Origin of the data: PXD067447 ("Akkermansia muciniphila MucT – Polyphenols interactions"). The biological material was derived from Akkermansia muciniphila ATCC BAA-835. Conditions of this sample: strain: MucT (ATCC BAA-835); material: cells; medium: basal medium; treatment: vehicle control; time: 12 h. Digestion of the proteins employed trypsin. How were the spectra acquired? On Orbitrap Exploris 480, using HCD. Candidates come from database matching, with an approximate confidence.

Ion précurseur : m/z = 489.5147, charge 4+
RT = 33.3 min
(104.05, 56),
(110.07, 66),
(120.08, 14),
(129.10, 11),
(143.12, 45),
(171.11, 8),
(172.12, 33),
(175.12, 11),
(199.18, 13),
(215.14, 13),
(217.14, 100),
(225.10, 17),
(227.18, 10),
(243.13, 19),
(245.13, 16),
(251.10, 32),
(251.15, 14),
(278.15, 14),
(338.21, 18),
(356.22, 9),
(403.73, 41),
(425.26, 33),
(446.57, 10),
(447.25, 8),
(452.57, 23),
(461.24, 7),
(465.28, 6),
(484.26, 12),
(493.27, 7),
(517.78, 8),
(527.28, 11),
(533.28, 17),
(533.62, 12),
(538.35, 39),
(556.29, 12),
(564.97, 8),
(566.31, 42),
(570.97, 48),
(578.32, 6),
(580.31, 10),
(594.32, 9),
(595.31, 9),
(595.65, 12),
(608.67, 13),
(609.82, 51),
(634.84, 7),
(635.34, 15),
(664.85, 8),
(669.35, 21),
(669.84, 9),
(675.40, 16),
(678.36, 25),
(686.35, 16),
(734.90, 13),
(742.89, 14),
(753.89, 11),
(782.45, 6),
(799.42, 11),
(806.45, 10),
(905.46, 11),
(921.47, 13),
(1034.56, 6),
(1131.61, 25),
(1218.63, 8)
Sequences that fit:
  MILELHSPLDMHLHLR | 99%
Modified residues: none | Precursor mass error: +0.8 ppm | Source protein: Dihydroorotase (pyrC, B2UP66) | Protein's organism: Akkermansia muciniphila | Neutral mass: 1954.030 Da | Order taken from the database: H14-L15
Ion assignments:
y1 175.12
y3 425.26
y4 538.35
y5 675.40
y5(2+) 338.21
y6 806.45
y6(2+) 403.73
y9 1131.61
y9(2+) 566.31
y10 1218.63
y10(2+) 609.82
y11(2+) 678.36
y11(3+) 452.57
y12(2+) 734.90
y13(2+) 799.42
y13(3+) 533.28
y14(3+) 570.97
y15(3+) 608.67
b2 245.13
b8(2+) 461.24
b9 1034.56
b9(2+) 517.78
b15(3+) 594.32
y11-H2O(2+) 669.35
y11-NH3(2+) 669.84
a2 217.14
internal-IL-CO 199.18
internal-LE-CO 215.14
internal-HS 225.10
internal-IL 227.18
internal-LE 243.13
internal-LH 251.15
internal-ILE 356.22
Imm-M 104.05
Imm-H 110.07